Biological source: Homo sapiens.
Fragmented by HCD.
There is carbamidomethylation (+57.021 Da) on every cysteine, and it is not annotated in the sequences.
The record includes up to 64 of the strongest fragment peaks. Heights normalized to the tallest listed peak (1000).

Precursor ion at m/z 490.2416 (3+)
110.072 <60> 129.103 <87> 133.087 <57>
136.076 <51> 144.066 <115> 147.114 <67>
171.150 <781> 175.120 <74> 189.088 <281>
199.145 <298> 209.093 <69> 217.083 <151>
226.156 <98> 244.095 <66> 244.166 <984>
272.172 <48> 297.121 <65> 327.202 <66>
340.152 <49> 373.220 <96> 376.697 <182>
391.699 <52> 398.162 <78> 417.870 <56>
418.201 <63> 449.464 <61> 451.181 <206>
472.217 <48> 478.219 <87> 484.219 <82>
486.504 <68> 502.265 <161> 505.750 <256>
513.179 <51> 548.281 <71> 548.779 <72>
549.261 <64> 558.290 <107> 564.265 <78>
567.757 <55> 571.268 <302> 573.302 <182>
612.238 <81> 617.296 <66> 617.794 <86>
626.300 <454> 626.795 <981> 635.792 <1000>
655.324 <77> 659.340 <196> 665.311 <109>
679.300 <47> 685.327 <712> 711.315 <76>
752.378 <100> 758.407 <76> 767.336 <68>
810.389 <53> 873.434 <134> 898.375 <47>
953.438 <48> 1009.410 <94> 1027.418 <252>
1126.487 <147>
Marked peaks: y1 +K = 147.114 | y2 +P = 244.166 | y5 +AQD = 558.290 | y6 +T = 659.340 | y7 +V = 758.407 | y8 +D = 873.434 | y9++ +H = 505.750 | y10++ +M = 571.268 | y11++ +E = 635.792 | y12++ +V = 685.327 | b2 +VV = 199.145 | b6 = 711.315 | b7 +V = 810.389 | y1-H2O = 129.103 | y2-H2O = 226.156 | a2 = 171.150 | internal-QD = 244.095 | internal-EMHD = 513.179 | imm H = 110.072
Matches:
- VVEMHDVTAQDPK	99%
Mods: none
Formula: C62H101N17O22S
Monoisotopic mass: 1467.7028 Da
From protein: Splicing factor 3B subunit 2 (SF3B2, Q13435)
Protein positions: 474-486
Species: Homo sapiens
Measured neutral mass: 1467.703 Da